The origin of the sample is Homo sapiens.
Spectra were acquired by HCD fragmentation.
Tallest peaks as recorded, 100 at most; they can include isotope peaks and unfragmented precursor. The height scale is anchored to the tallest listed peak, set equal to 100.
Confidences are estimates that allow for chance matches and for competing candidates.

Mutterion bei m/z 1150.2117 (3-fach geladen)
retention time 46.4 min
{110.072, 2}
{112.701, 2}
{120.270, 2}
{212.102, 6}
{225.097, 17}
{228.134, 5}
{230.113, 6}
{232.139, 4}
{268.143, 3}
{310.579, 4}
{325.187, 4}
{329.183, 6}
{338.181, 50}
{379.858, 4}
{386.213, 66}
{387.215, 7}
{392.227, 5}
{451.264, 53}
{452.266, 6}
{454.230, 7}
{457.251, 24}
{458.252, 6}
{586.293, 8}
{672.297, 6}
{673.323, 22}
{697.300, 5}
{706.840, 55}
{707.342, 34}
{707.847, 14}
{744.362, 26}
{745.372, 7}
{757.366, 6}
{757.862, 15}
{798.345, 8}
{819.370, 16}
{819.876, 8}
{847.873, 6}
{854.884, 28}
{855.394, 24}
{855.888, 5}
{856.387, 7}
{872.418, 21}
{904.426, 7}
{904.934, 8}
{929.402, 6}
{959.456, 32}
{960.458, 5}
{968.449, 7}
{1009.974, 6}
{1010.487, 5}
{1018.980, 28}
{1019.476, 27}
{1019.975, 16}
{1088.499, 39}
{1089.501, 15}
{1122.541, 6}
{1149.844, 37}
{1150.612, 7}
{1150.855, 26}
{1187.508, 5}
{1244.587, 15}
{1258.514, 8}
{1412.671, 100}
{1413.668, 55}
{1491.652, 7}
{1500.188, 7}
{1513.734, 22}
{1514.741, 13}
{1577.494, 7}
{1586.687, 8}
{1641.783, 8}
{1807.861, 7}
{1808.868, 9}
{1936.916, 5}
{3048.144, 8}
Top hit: SHLLPPNSFEGAEEEAVQTPAGVESGAASEAPGGR - 0.99
Modified residues: none
Chemical formula: C146H226N42O55
Intensity explained: 81%
Bonds covered: 19 of 34
Protein: LBH domain-containing protein 1 (LBHD1, Q9BQE6)
Precursor neutral mass: 3447.613 Da
Marked peaks:
232.14,y_2+
386.21,y_4+
457.25,y_5+
586.29,y_6+
673.32,y_7+
744.36,y_8+
872.42,y_10+
959.46,y_11+
1088.50,y_12+
1244.59,y_14+
1412.67,y_16+
706.84,y_16++
1513.73,y_17+
757.37,y_17++
1641.78,y_18+
225.10,b_2+
338.18,b_3+
451.26,b_4+
1122.54,b_10+
819.37,b_15++
854.88,b_16++
1807.86,b_17+
904.43,b_17++
968.45,b_18++
1018.98,b_19++
1491.65,b_14-NH3+
1009.97,b_19-H2O++
212.10,internal-PN
228.13,internal-VQ
230.11,internal-QT
325.19,internal-PAGV
329.18,internal-VQT
454.23,internal-PAGVE
672.30,internal-PPNSFE
110.07,immonium H
387.22,y_4+ isotope
452.27,b_4+ isotope
458.25,y_5+ isotope
707.34,y_16++ isotope
707.85,y_16++ 2nd isotope
819.88,b_15++ isotope
904.93,b_17++ isotope
960.46,y_11+ isotope
1019.48,b_19++ isotope
1019.98,b_19++ 2nd isotope
1089.50,y_12+ isotope
1413.67,y_16+ isotope
1514.74,y_17+ isotope
1808.87,b_17+ isotope